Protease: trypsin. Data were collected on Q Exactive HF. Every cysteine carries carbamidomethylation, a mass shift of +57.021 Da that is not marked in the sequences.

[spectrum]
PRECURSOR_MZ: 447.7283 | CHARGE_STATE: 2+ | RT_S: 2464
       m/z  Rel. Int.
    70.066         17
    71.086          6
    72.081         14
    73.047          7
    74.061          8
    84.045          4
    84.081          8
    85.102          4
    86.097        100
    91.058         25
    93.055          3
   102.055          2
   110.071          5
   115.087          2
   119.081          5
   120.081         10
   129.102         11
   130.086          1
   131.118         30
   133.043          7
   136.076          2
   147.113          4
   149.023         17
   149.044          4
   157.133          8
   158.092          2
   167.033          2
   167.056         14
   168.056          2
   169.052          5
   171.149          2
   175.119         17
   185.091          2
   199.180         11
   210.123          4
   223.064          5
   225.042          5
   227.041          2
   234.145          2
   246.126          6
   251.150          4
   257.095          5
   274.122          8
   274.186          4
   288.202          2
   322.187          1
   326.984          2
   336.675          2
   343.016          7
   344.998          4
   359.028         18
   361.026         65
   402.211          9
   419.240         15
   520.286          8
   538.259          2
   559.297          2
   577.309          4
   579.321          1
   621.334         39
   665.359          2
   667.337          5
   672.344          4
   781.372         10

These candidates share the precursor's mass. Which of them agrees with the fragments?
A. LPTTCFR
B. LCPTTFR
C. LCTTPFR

C, i.e. LCTTPFR.

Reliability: confident
Peak assignments: immonium P 70.066, immonium T 74.061, immonium L/I 86.097, immonium F 120.081, immonium C(cam) 133.043, y1-NH3+ 158.092, y1+ 175.119, a2+ 246.126, b2+ 274.122, y2+ 322.187, y3-NH3+ 402.211, y3+ 419.240, y4+ 520.286, y5+ 621.334, y6+ 781.372